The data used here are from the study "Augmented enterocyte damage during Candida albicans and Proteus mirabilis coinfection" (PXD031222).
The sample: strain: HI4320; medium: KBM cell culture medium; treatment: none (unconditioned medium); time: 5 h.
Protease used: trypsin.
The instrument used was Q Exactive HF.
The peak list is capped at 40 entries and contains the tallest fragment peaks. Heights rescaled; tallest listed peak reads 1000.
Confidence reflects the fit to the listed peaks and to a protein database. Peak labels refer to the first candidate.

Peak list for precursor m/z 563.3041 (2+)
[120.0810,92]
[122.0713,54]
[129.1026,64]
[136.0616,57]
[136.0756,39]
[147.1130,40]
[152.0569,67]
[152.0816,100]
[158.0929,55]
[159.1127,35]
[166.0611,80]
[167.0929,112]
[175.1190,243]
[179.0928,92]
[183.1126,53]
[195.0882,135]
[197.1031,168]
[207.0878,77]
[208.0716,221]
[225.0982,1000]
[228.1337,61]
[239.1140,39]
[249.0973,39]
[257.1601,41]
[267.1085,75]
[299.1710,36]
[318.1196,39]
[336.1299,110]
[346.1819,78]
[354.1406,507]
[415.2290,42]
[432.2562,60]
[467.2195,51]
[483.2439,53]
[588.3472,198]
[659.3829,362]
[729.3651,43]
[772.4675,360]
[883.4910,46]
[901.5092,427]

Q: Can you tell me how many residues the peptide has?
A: Length: 11 residues.

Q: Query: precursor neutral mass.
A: Subtract 1.00728 from the m/z and multiply the result by 2: 1124.594 Da.

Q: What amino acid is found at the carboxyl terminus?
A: Arginine, written R.

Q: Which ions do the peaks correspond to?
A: 175.1190 -> y1 +R | 432.2562 -> y4 +ASV | 588.3472 -> y6 +GV | 659.3829 -> y7 +A | 772.4675 -> y8 +I | 901.5092 -> y9 +E | 225.0982 -> b2 +SH | 354.1406 -> b3 +E | 467.2195 -> b4 +I | 158.0929 -> y1-NH3 | 257.1601 -> y2-NH3 | 415.2290 -> y4-NH3 | 883.4910 -> y9-H2O | 207.0878 -> b2-H2O | 336.1299 -> b3-H2O | 197.1031 -> a2 | 228.1337 -> int. AGV | 239.1140 -> int. HE-CO | 249.0973 -> int. HE-H2O | 267.1085 -> int. HE | 299.1710 -> int. AGVA

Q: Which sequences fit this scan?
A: SHEIAGVASVR
ID confidence: almost certain, 99%

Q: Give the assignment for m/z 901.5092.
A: mz=901.5092; ion=y9; description=the last 9 residues (EIAGVASVR), charge 1+

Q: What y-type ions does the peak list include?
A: y1, y4, y6, y7, y8 and y9.